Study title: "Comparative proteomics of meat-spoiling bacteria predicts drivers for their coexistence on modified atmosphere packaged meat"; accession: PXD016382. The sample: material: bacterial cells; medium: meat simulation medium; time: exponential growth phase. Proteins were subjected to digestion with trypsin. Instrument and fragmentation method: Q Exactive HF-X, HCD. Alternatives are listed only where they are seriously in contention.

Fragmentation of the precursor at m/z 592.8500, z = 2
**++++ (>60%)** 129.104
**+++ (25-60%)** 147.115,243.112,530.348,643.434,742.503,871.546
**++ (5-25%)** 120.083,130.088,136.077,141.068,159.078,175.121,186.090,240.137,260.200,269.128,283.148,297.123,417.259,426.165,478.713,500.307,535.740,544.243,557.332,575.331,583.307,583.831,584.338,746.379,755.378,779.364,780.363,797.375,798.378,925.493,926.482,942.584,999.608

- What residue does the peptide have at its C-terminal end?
  Lysine, i.e. K.

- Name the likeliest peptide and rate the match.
  ANGAEVLINRK [0.99]

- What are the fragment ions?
  129.104 y1-18 | 643.434 y5 | 147.115 y1 | 871.546 y7 | 742.503 y6 | 530.348 y4 | 243.112 b3 | 999.608 y9 | 130.088 y1-17 | 186.090 b2 | 500.307 y9^2 | 584.338 p-17^2 | 417.259 y3 | 557.332 y10^2 | 297.123 b4-17 | 942.584 y8 | 426.165 b5-17

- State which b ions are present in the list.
  b2 and b3.